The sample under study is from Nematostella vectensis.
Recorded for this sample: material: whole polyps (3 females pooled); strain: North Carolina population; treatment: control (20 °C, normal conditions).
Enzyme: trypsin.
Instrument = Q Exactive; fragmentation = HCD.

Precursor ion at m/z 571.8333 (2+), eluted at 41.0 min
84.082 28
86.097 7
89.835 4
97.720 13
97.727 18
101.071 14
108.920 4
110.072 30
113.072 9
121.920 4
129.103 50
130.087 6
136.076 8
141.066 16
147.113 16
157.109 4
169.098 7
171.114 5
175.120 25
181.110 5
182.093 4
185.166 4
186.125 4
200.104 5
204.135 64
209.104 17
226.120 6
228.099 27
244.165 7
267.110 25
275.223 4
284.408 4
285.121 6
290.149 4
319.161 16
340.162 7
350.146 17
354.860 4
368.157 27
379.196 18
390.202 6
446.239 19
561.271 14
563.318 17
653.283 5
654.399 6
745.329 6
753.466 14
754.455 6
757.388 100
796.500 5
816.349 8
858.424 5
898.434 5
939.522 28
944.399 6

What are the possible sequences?
RIAEAIVADGK 0.99

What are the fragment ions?
147.113 [y1], 204.135 [y2], 319.161 [y3], 390.202 [y4], 654.399 [b6], 753.466 [b7], 939.522 [b9], 129.103 [y1-H2O], 130.087 [y1-NH3], 186.125 [y2-H2O], 563.318 [prec-NH3++], 84.082 [imm. K-NH3], 86.097 [imm. L/I]

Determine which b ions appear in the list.
b6, b7 and b9.